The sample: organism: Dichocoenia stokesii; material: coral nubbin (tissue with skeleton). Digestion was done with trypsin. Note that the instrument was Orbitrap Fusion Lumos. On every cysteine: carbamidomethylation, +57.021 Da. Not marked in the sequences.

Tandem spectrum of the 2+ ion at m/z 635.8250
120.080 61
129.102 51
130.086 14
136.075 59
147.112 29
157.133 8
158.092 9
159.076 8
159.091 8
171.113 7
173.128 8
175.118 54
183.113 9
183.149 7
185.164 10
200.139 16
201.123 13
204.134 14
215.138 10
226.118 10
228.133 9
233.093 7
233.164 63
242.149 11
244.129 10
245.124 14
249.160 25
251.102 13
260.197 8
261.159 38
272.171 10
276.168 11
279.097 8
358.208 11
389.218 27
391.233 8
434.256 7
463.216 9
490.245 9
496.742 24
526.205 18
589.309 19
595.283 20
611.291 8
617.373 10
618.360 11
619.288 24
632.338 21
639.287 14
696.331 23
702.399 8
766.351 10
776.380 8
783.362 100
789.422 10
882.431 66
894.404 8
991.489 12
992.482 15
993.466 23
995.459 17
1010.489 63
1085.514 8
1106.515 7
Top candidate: FIQVSTGAYER
Assignment confidence: 99%
Modifications: none
Calculated monoisotopic mass: 1269.6354 Da
Error: +0.1 ppm
Bond coverage: 6 of 10
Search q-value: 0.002
Observed mass: 1269.635 Da
What each peak is:
783.362,y7
882.431,y8
233.164,a2
1010.489,y9
120.080,immonium F
136.075,immonium Y
175.118,y1
261.159,b2
389.218,b3
496.742,y9-H2O 2+
696.331,y6
993.466,y9-NH3
595.283,y5
200.139,internal-QV-CO
992.482,y9-H2O
242.149,internal-IQ
158.092,y1-NH3
228.133,internal-QV
159.076,internal-TG